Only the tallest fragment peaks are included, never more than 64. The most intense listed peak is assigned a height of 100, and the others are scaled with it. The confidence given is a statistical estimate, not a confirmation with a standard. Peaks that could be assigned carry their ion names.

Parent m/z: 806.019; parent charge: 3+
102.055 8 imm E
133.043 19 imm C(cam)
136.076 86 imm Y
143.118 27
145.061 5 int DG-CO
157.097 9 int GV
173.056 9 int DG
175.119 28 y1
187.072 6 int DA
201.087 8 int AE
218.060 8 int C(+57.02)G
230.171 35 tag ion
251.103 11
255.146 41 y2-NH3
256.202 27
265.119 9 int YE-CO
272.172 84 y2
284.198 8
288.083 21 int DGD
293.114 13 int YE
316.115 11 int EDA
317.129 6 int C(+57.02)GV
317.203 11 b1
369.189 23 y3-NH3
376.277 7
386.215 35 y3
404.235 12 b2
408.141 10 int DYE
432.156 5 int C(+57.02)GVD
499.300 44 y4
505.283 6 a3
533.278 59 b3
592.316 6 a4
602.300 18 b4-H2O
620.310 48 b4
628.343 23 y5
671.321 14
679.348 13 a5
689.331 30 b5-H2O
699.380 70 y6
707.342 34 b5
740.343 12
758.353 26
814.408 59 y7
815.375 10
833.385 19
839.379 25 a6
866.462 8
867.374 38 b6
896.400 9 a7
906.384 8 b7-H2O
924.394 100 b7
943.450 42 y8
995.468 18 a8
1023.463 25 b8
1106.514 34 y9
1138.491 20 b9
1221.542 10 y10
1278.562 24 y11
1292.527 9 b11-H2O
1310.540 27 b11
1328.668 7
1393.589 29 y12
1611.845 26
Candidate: (+229.16)-SSESSC(+57.02)GVDGDYEDAELNPR, probability 0.99
Modified residues: a TMT 6/10/11-plex tag on the N-terminus and carbamidomethylation on C6 | Chemical formula: C94[13C]4H151N26[15N]O42S | Calculated mass: 2415.0335 Da | Share of listed intensity explained: 87% | Backbone bonds with an ion: 19 of 19 | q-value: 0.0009 | Protein: Breakpoint cluster region protein (BCR, P11274) | Location: 235-254 | Organism: Homo sapiens | Precursor neutral mass: 2415.035 Da | Residues whose order the peaks leave open: none

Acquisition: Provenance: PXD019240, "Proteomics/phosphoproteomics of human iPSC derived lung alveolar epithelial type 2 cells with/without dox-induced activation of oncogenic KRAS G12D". organism=Homo sapiens. The sample: strain: iPSC line with NKX2-1 GFP and SFTPC tdTomato reporters; material: iPSC-derived alveolar epithelial type 2 cells; genotype: doxycycline-inducible KRAS G12D in AAVS1; extract: whole proteome; tmt mix: doxycycline vs vehicle. Digestion: trypsin. Measurements were performed with Q Exactive HF-X as the instrument. Fragments with a clear isotope pattern were recalculated as singly charged ions.